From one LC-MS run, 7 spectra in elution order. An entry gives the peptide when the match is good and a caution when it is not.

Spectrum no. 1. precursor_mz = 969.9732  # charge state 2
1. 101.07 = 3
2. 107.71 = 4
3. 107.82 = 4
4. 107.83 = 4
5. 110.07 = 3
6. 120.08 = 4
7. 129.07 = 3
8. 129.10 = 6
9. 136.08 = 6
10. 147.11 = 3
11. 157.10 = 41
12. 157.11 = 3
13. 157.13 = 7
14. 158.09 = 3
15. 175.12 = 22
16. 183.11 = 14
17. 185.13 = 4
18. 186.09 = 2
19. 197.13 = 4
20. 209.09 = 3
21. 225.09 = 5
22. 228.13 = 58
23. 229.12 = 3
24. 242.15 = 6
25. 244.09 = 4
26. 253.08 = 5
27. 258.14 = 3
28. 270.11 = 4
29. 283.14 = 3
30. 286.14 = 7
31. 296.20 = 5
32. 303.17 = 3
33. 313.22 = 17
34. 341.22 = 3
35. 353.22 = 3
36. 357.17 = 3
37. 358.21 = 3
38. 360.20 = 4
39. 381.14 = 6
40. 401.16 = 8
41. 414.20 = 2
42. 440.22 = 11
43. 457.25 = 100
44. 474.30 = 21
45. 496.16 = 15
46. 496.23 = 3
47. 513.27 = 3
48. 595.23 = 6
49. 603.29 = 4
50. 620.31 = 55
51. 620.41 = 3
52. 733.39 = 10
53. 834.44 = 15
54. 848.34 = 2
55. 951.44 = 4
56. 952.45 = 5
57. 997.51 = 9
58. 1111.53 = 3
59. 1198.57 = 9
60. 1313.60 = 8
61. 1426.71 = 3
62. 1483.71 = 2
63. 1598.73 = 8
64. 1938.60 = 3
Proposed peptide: VGALN[Deamidated]GLDSNYTIYPGQR (0.99)
Modifications: deamidation on N5 | Bonds covered: 16 of 17 | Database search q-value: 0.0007
Fragment annotation:
1. 101.07 = 3 immonium Q
2. 107.71 = 4 none
3. 107.82 = 4 none
4. 107.83 = 4 none
5. 110.07 = 3 none
6. 120.08 = 4 none
7. 129.07 = 3 internal GA
8. 129.10 = 6 a2
9. 136.08 = 6 immonium Y
10. 147.11 = 3 none
11. 157.10 = 41 b2
12. 157.11 = 3 y1-H2O
13. 157.13 = 7 internal AL-CO
14. 158.09 = 3 y1-NH3
15. 175.12 = 22 y1
16. 183.11 = 14 none
17. 185.13 = 4 internal AL
18. 186.09 = 2 internal GQ
19. 197.13 = 4 none
20. 209.09 = 3 none
21. 225.09 = 5 none
22. 228.13 = 58 b3
23. 229.12 = 3 internal LN[Deamidated]
24. 242.15 = 6 internal GAL
25. 244.09 = 4 none
26. 253.08 = 5 none
27. 258.14 = 3 none
28. 270.11 = 4 none
29. 283.14 = 3 internal PGQ
30. 286.14 = 7 internal LN[Deamidated]G
31. 296.20 = 5 none
32. 303.17 = 3 y2
33. 313.22 = 17 a4
34. 341.22 = 3 b4
35. 353.22 = 3 none
36. 357.17 = 3 internal GALN[Deamidated]
37. 358.21 = 3 none
38. 360.20 = 4 y3
39. 381.14 = 6 none
40. 401.16 = 8 internal N[Deamidated]GLD
41. 414.20 = 2 none
42. 440.22 = 11 y4-NH3
43. 457.25 = 100 y4
44. 474.30 = 21 none
45. 496.16 = 15 none
46. 496.23 = 3 b6-NH3
47. 513.27 = 3 b6
48. 595.23 = 6 none
49. 603.29 = 4 y5-NH3
50. 620.31 = 55 y5
51. 620.41 = 3 none
52. 733.39 = 10 y6
53. 834.44 = 15 y7
54. 848.34 = 2 none
55. 951.44 = 4 none
56. 952.45 = 5 none
57. 997.51 = 9 y8
58. 1111.53 = 3 y9
59. 1198.57 = 9 y10
60. 1313.60 = 8 y11
61. 1426.71 = 3 y12
62. 1483.71 = 2 y13
63. 1598.73 = 8 y14
64. 1938.60 = 3 none

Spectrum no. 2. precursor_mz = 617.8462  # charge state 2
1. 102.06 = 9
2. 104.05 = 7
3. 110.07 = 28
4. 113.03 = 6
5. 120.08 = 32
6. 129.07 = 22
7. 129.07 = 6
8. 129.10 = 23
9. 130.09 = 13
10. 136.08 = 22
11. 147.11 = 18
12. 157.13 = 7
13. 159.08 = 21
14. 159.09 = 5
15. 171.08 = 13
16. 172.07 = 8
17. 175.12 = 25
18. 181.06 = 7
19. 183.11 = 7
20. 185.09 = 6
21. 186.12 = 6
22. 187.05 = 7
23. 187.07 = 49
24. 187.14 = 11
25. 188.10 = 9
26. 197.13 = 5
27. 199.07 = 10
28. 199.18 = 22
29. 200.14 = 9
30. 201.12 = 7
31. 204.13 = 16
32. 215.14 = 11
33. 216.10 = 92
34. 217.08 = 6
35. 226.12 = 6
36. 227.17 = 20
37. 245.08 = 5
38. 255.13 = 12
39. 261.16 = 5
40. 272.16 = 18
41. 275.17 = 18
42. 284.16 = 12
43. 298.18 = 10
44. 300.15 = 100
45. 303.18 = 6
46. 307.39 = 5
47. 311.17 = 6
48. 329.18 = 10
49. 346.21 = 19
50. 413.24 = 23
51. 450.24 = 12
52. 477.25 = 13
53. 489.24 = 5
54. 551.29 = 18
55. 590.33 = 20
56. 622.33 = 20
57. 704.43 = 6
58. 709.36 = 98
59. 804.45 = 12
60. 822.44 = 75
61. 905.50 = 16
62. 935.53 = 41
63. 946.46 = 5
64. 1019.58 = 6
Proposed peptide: TNLTTIIMAAGK as its M+1 isotope (0.99)
Modifications: none | Bonds covered: 9 of 11 | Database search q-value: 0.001
Fragment annotation:
1. 102.06 = 9 none
2. 104.05 = 7 immonium M
3. 110.07 = 28 none
4. 113.03 = 6 none
5. 120.08 = 32 none
6. 129.07 = 22 none
7. 129.07 = 6 none
8. 129.10 = 23 y1-H2O
9. 130.09 = 13 y1-NH3
10. 136.08 = 22 none
11. 147.11 = 18 y1
12. 157.13 = 7 none
13. 159.08 = 21 none
14. 159.09 = 5 none
15. 171.08 = 13 none
16. 172.07 = 8 none
17. 175.12 = 25 none
18. 181.06 = 7 none
19. 183.11 = 7 none
20. 185.09 = 6 none
21. 186.12 = 6 y2-H2O
22. 187.05 = 7 none
23. 187.07 = 49 none
24. 187.14 = 11 none
25. 188.10 = 9 a2
26. 197.13 = 5 none
27. 199.07 = 10 b2-NH3
28. 199.18 = 22 none
29. 200.14 = 9 none
30. 201.12 = 7 none
31. 204.13 = 16 y2
32. 215.14 = 11 none
33. 216.10 = 92 b2
34. 217.08 = 6 none
35. 226.12 = 6 none
36. 227.17 = 20 none
37. 245.08 = 5 none
38. 255.13 = 12 none
39. 261.16 = 5 none
40. 272.16 = 18 none
41. 275.17 = 18 y3
42. 284.16 = 12 none
43. 298.18 = 10 none
44. 300.15 = 100 none
45. 303.18 = 6 none
46. 307.39 = 5 none
47. 311.17 = 6 b3-H2O
48. 329.18 = 10 b3
49. 346.21 = 19 y4
50. 413.24 = 23 none
51. 450.24 = 12 none
52. 477.25 = 13 y5
53. 489.24 = 5 none
54. 551.29 = 18 none
55. 590.33 = 20 y6
56. 622.33 = 20 none
57. 704.43 = 6 none
58. 709.36 = 98 none
59. 804.45 = 12 y8
60. 822.44 = 75 none
61. 905.50 = 16 y9
62. 935.53 = 41 none
63. 946.46 = 5 none
64. 1019.58 = 6 none

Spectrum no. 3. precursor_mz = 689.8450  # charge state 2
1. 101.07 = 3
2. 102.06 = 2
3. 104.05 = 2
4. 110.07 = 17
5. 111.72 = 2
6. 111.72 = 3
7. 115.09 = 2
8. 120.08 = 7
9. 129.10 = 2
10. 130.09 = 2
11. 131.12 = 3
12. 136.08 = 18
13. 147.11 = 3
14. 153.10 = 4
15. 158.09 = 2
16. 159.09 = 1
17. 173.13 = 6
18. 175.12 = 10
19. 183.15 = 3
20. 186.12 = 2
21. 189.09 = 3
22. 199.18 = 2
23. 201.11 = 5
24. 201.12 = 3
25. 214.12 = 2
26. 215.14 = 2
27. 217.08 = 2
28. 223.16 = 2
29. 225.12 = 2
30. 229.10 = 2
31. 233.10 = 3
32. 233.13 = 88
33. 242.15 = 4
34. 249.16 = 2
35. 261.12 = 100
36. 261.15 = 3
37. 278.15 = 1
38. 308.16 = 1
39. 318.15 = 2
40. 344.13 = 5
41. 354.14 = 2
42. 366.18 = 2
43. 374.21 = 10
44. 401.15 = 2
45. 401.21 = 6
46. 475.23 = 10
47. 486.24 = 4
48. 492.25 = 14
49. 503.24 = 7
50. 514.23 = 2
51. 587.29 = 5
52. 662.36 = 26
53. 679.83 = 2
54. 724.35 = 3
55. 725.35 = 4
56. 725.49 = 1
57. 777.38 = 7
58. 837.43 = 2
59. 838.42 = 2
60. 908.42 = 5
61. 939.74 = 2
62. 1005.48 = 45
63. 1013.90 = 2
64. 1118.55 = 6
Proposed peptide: PYLPMDGLPGYR (0.99)
Modifications: none | Bonds covered: 7 of 11 | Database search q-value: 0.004
Fragment annotation:
1. 101.07 = 3 none
2. 102.06 = 2 none
3. 104.05 = 2 immonium M
4. 110.07 = 17 none
5. 111.72 = 2 none
6. 111.72 = 3 none
7. 115.09 = 2 none
8. 120.08 = 7 none
9. 129.10 = 2 none
10. 130.09 = 2 none
11. 131.12 = 3 none
12. 136.08 = 18 immonium Y
13. 147.11 = 3 none
14. 153.10 = 4 none
15. 158.09 = 2 y1-NH3
16. 159.09 = 1 none
17. 173.13 = 6 none
18. 175.12 = 10 y1
19. 183.15 = 3 none
20. 186.12 = 2 none
21. 189.09 = 3 none
22. 199.18 = 2 none
23. 201.11 = 5 internal PM-CO
24. 201.12 = 3 none
25. 214.12 = 2 none
26. 215.14 = 2 none
27. 217.08 = 2 none
28. 223.16 = 2 none
29. 225.12 = 2 none
30. 229.10 = 2 internal PM
31. 233.10 = 3 none
32. 233.13 = 88 a2
33. 242.15 = 4 none
34. 249.16 = 2 none
35. 261.12 = 100 b2
36. 261.15 = 3 none
37. 278.15 = 1 none
38. 308.16 = 1 none
39. 318.15 = 2 internal PGY
40. 344.13 = 5 internal PMD
41. 354.14 = 2 none
42. 366.18 = 2 none
43. 374.21 = 10 b3
44. 401.15 = 2 none
45. 401.21 = 6 none
46. 475.23 = 10 y4-NH3
47. 486.24 = 4 none
48. 492.25 = 14 y4
49. 503.24 = 7 y9++
50. 514.23 = 2 internal PMDGL
51. 587.29 = 5 none
52. 662.36 = 26 y6
53. 679.83 = 2 none
54. 724.35 = 3 none
55. 725.35 = 4 none
56. 725.49 = 1 none
57. 777.38 = 7 y7
58. 837.43 = 2 none
59. 838.42 = 2 none
60. 908.42 = 5 y8
61. 939.74 = 2 none
62. 1005.48 = 45 y9
63. 1013.90 = 2 none
64. 1118.55 = 6 y10

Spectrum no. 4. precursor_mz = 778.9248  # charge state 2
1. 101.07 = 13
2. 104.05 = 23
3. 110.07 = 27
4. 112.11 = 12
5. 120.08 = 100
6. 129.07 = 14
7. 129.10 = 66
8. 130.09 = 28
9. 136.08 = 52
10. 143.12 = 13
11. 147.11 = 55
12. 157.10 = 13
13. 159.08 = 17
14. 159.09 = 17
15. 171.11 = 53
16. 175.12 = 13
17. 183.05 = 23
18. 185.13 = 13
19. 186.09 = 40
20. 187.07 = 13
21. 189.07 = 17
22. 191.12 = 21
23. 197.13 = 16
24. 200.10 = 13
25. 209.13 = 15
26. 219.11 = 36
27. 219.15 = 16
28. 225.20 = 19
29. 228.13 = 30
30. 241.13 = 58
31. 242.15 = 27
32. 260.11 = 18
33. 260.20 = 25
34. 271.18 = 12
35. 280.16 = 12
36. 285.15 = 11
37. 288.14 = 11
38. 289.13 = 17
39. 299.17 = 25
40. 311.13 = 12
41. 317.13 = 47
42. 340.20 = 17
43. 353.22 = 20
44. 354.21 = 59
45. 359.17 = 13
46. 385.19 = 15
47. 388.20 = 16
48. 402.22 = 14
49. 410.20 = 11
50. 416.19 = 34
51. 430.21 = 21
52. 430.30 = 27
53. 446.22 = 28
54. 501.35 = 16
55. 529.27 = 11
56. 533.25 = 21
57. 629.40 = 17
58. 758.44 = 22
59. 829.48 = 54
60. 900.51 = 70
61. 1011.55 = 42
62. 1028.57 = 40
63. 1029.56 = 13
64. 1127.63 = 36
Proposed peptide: IGAGMVQAAEQAGLLK (0.99)
Modifications: none | Bonds covered: 12 of 15 | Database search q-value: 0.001
Fragment annotation:
1. 101.07 = 13 immonium Q
2. 104.05 = 23 immonium M
3. 110.07 = 27 none
4. 112.11 = 12 none
5. 120.08 = 100 none
6. 129.07 = 14 none
7. 129.10 = 66 y1-H2O
8. 130.09 = 28 y1-NH3
9. 136.08 = 52 none
10. 143.12 = 13 a2
11. 147.11 = 55 y1
12. 157.10 = 13 none
13. 159.08 = 17 none
14. 159.09 = 17 none
15. 171.11 = 53 b2
16. 175.12 = 13 none
17. 183.05 = 23 none
18. 185.13 = 13 none
19. 186.09 = 40 internal GAG
20. 187.07 = 13 none
21. 189.07 = 17 none
22. 191.12 = 21 none
23. 197.13 = 16 none
24. 200.10 = 13 none
25. 209.13 = 15 none
26. 219.11 = 36 none
27. 219.15 = 16 none
28. 225.20 = 19 none
29. 228.13 = 30 none
30. 241.13 = 58 none
31. 242.15 = 27 b3
32. 260.11 = 18 internal AGM
33. 260.20 = 25 y2
34. 271.18 = 12 a4
35. 280.16 = 12 none
36. 285.15 = 11 none
37. 288.14 = 11 internal GMV
38. 289.13 = 17 none
39. 299.17 = 25 b4
40. 311.13 = 12 none
41. 317.13 = 47 internal GAGM
42. 340.20 = 17 none
43. 353.22 = 20 none
44. 354.21 = 59 none
45. 359.17 = 13 internal MVQ
46. 385.19 = 15 none
47. 388.20 = 16 none
48. 402.22 = 14 a5
49. 410.20 = 11 none
50. 416.19 = 34 internal GMVQ
51. 430.21 = 21 b5
52. 430.30 = 27 y4
53. 446.22 = 28 none
54. 501.35 = 16 none
55. 529.27 = 11 b6
56. 533.25 = 21 none
57. 629.40 = 17 y6
58. 758.44 = 22 y7
59. 829.48 = 54 y8
60. 900.51 = 70 y9
61. 1011.55 = 42 y10-NH3
62. 1028.57 = 40 y10
63. 1029.56 = 13 none
64. 1127.63 = 36 y11

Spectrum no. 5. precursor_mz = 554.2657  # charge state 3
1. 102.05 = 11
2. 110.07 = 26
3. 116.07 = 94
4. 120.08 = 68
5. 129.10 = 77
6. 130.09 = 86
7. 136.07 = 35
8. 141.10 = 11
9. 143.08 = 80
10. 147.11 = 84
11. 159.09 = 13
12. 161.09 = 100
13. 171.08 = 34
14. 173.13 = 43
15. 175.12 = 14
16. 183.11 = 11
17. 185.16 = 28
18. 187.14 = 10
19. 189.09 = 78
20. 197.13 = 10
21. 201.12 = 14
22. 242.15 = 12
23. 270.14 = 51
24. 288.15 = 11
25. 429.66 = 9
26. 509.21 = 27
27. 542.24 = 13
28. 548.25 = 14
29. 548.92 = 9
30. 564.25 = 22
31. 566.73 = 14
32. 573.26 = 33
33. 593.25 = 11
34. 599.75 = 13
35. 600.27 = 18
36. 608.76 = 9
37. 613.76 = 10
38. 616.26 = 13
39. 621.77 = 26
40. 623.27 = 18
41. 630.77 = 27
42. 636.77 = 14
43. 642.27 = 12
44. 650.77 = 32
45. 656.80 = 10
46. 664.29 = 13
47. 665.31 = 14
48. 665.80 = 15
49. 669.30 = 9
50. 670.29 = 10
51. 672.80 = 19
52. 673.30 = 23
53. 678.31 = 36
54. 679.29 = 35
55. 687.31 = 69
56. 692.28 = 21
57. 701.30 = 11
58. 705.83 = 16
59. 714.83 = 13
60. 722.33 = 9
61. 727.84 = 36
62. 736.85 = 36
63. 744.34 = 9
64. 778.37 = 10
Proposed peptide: unidentified

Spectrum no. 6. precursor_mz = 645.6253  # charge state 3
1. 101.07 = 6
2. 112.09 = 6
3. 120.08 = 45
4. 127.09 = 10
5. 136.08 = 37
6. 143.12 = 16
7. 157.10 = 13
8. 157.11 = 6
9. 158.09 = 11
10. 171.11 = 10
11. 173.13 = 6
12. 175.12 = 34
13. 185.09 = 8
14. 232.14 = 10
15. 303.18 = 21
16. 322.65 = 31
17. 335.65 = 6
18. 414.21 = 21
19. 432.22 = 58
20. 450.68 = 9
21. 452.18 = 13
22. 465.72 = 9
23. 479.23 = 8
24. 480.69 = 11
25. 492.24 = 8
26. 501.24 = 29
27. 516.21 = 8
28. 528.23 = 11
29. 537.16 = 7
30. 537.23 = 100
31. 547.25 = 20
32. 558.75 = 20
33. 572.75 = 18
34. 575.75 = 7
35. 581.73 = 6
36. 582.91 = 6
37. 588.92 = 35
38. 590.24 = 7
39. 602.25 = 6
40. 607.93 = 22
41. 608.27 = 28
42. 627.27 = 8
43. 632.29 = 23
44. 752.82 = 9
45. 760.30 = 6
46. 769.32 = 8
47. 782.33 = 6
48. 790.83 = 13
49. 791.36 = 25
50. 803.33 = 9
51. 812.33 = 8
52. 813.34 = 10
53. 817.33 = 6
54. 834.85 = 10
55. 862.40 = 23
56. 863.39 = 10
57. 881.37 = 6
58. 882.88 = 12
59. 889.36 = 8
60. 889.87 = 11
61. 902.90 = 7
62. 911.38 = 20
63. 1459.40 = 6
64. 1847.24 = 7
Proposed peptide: LGPSTFGIFDAFPDEAGR, carrying a calcium ion in place of two protons (+37.947 Da) at an undetermined site (0.90)
Fragment annotation:
1. 101.07 = 6 none
2. 112.09 = 6 immonium R-NH3
3. 120.08 = 45 immonium F
4. 127.09 = 10 none
5. 136.08 = 37 none
6. 143.12 = 16 a2
7. 157.10 = 13 none
8. 157.11 = 6 y1-H2O
9. 158.09 = 11 y1-NH3
10. 171.11 = 10 b2
11. 173.13 = 6 none
12. 175.12 = 34 y1
13. 185.09 = 8 none
14. 232.14 = 10 y2
15. 303.18 = 21 y3
16. 322.65 = 31 y6++
17. 335.65 = 6 none
18. 414.21 = 21 y4-H2O
19. 432.22 = 58 y4
20. 450.68 = 9 none
21. 452.18 = 13 none
22. 465.72 = 9 none
23. 479.23 = 8 none
24. 480.69 = 11 none
25. 492.24 = 8 none
26. 501.24 = 29 none
27. 516.21 = 8 none
28. 528.23 = 11 none
29. 537.16 = 7 none
30. 537.23 = 100 none
31. 547.25 = 20 y5
32. 558.75 = 20 none
33. 572.75 = 18 none
34. 575.75 = 7 none
35. 581.73 = 6 y10++
36. 582.91 = 6 none
37. 588.92 = 35 y16+++
38. 590.24 = 7 none
39. 602.25 = 6 none
40. 607.93 = 22 y17+++
41. 608.27 = 28 y17+++ iso1
42. 627.27 = 8 y6-NH3
43. 632.29 = 23 none
44. 752.82 = 9 none
45. 760.30 = 6 none
46. 769.32 = 8 none
47. 782.33 = 6 y14-NH3++
48. 790.83 = 13 y14++
49. 791.36 = 25 y7
50. 803.33 = 9 none
51. 812.33 = 8 none
52. 813.34 = 10 none
53. 817.33 = 6 none
54. 834.85 = 10 none
55. 862.40 = 23 y8
56. 863.39 = 10 none
57. 881.37 = 6 none
58. 882.88 = 12 y16++
59. 889.36 = 8 none
60. 889.87 = 11 none
61. 902.90 = 7 none
62. 911.38 = 20 none
63. 1459.40 = 6 none
64. 1847.24 = 7 none

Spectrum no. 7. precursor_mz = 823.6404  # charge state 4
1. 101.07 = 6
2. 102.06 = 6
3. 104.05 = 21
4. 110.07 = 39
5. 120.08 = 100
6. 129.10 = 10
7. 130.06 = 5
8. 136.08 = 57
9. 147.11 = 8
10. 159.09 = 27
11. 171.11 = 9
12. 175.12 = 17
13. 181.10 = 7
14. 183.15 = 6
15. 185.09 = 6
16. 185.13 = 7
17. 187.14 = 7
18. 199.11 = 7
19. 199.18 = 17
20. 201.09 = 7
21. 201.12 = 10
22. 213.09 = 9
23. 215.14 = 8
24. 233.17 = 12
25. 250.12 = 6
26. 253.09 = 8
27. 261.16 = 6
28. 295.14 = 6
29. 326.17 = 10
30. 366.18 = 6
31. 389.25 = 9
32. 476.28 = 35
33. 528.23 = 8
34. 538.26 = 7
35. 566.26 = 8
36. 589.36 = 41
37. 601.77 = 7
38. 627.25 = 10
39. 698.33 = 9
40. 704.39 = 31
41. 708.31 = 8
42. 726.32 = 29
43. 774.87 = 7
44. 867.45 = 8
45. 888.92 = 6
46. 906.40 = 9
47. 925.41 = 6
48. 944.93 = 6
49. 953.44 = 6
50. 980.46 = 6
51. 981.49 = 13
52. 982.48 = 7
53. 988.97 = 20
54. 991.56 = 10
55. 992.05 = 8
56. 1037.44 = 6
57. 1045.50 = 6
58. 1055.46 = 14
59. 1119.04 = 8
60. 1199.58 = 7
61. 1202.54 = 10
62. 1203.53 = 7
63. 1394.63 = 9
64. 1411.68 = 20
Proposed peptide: C[Carbamidomethyl]TGLHGVPTMFIAELDHPDFANYDLSTLR as its M+1 isotope (0.99)
Modifications: carbamidomethylation on C1 | Bonds covered: 15 of 28 | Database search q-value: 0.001
Fragment annotation:
1. 101.07 = 6 none
2. 102.06 = 6 immonium E
3. 104.05 = 21 immonium M
4. 110.07 = 39 immonium H
5. 120.08 = 100 immonium F
6. 129.10 = 10 none
7. 130.06 = 5 none
8. 136.08 = 57 immonium Y
9. 147.11 = 8 none
10. 159.09 = 27 none
11. 171.11 = 9 internal GL
12. 175.12 = 17 y1
13. 181.10 = 7 internal PT-H2O
14. 183.15 = 6 none
15. 185.09 = 6 internal PD-CO
16. 185.13 = 7 internal IA
17. 187.14 = 7 internal TL-CO
18. 199.11 = 7 internal PT
19. 199.18 = 17 none
20. 201.09 = 7 internal AE
21. 201.12 = 10 internal LS
22. 213.09 = 9 internal PD
23. 215.14 = 8 internal TL
24. 233.17 = 12 internal FI-CO
25. 250.12 = 6 none
26. 253.09 = 8 internal DH
27. 261.16 = 6 internal FI
28. 295.14 = 6 none
29. 326.17 = 10 none
30. 366.18 = 6 internal LDH
31. 389.25 = 9 y3
32. 476.28 = 35 y4
33. 528.23 = 8 none
34. 538.26 = 7 none
35. 566.26 = 8 none
36. 589.36 = 41 y5
37. 601.77 = 7 none
38. 627.25 = 10 none
39. 698.33 = 9 none
40. 704.39 = 31 y6
41. 708.31 = 8 none
42. 726.32 = 29 none
43. 774.87 = 7 y13++
44. 867.45 = 8 y7
45. 888.92 = 6 y15++
46. 906.40 = 9 none
47. 925.41 = 6 none
48. 944.93 = 6 y16-NH3++
49. 953.44 = 6 y16++
50. 980.46 = 6 y17-NH3++
51. 981.49 = 13 y8
52. 982.48 = 7 none
53. 988.97 = 20 b18++
54. 991.56 = 10 none
55. 992.05 = 8 none
56. 1037.44 = 6 none
57. 1045.50 = 6 y18++
58. 1055.46 = 14 none
59. 1119.04 = 8 y19++
60. 1199.58 = 7 y10
61. 1202.54 = 10 none
62. 1203.53 = 7 b22-H2O++
63. 1394.63 = 9 y12-NH3
64. 1411.68 = 20 y12

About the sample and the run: Protease for the digest: trypsin. The spectra come from Q Exactive, and fragmentation was by HCD.